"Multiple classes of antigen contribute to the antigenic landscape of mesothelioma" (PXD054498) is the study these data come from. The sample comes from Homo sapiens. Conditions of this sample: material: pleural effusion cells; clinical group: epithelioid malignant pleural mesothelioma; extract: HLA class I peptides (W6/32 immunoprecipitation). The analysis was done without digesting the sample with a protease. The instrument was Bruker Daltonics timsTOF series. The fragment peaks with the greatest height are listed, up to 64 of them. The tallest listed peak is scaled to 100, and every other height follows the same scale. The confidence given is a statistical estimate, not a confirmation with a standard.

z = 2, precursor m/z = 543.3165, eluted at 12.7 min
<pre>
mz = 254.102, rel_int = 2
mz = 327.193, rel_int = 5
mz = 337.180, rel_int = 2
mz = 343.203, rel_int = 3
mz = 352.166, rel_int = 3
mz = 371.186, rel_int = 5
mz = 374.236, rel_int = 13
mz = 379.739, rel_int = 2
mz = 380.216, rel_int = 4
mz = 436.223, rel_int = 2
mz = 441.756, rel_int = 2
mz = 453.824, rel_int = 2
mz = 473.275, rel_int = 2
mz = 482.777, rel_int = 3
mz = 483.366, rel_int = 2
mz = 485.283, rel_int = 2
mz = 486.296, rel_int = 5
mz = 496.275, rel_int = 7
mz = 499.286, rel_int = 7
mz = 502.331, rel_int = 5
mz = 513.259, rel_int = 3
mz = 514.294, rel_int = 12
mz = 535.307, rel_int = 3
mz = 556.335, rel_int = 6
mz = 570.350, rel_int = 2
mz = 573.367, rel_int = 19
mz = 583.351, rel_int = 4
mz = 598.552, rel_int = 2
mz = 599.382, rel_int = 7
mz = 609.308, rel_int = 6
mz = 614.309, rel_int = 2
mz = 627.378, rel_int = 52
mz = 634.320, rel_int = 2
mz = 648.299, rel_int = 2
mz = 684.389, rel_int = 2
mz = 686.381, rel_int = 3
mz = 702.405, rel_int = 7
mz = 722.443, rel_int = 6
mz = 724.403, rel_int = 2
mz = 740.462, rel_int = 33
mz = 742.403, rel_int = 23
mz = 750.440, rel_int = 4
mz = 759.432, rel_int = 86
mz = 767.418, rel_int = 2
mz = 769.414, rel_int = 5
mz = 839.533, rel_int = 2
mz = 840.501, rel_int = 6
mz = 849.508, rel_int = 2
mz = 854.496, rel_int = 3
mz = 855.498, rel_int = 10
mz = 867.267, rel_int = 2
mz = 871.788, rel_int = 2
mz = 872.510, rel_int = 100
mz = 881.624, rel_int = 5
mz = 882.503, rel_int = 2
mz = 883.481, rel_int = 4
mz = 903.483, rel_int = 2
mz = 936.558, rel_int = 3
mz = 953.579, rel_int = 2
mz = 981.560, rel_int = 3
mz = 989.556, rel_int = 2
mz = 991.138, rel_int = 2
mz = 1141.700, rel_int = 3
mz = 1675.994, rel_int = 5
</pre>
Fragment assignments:
374.236  y3
502.331  y4
573.367  y5
702.405  y6
759.432  y7
380.216  y7(2+)
872.510  y8
486.296  y9(2+)
327.193  b3
513.259  b5
840.501  b8
953.579  b9
556.335  y5-NH3
684.389  y6-H2O
343.203  y6-NH3(2+)
742.403  y7-NH3
854.496  y8-H2O
855.498  y8-NH3
936.558  b9-NH3
371.186  int(LGEA)
Putative IDs:
- NVLGEAKKLN, probability 99%
Modified residues: none
Molecular formula: C47H84N14O15
Monoisotopic mass: 1084.6241 Da
Explained intensity: 58%
Bonds covered: 9 of 9
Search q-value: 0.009
Protein: Immunoglobulin G-binding protein A (spa, P38507)
Location: 138-147
Precursor neutral mass: 1084.618 Da